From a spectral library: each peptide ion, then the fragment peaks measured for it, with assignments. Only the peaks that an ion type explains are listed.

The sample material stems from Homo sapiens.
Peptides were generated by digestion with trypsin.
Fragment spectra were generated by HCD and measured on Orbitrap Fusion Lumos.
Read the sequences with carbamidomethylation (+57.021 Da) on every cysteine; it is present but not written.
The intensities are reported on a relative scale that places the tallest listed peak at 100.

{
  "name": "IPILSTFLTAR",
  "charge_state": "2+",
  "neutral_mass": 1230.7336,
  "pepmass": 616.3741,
  "ions": {"120.0798": [11, "immonium F"],"175.1176": [6, "y1"],"183.1477": [40, "a2"],"199.1788": [5, "int(IL-CO)"],"201.1222": [4, "int(LS)"],"211.1425": [49, "b2"],"227.1733": [3, "int(IL)"],"324.2260": [33, "b3"],"347.2020": [4, "y3"],"409.3146": [8, "a4"],"437.3083": [5, "b4"],"460.2850": [5, "y4"],"550.8228": [7, "y10-H2O^2"],"559.8286": [89, "y10^2"],"607.3544": [17, "y5"],"708.3998": [17, "y6"],"795.4314": [86, "y7"],"908.5148": [100, "y8"],"1021.5978": [52, "y9"],"1118.6478": [19, "y10"]}
}
How sure: 99%

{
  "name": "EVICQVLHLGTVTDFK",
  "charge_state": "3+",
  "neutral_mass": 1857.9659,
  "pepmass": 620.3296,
  "ions": {"201.1222": [53, "a2"],"211.1063": [8, "b2-H2O"],"229.1169": [32, "b2"],"274.1202": [14, "int(IC)"],"289.0957": [9, "int(CQ)"],"294.1799": [35, "y2"],"388.1620": [10, "int(CQV)"],"402.1773": [7, "int(ICQ)"],"501.2479": [10, "int(VICQ)"],"506.5952": [13, "y13^3"],"509.2694": [19, "y9^2"],"544.2882": [13, "y14^3"],"544.6242": [17, "y14^3 M+1"],"565.8147": [8, "y10^2"],"615.3469": [9, "y11^2"],"670.8631": [19, "y12-NH3^2"],"679.3748": [23, "y12^2"],"750.8771": [11, "y13-NH3^2"],"751.3826": [13, "y13-NH3^2 M+1"],"759.3893": [100, "y13^2"],"767.3912": [20, "y7"],"815.9311": [49, "y14^2"],"880.4750": [16, "y8"],"1017.5294": [17, "y9"],"1130.6194": [19, "y10"]}
}
How sure: 99%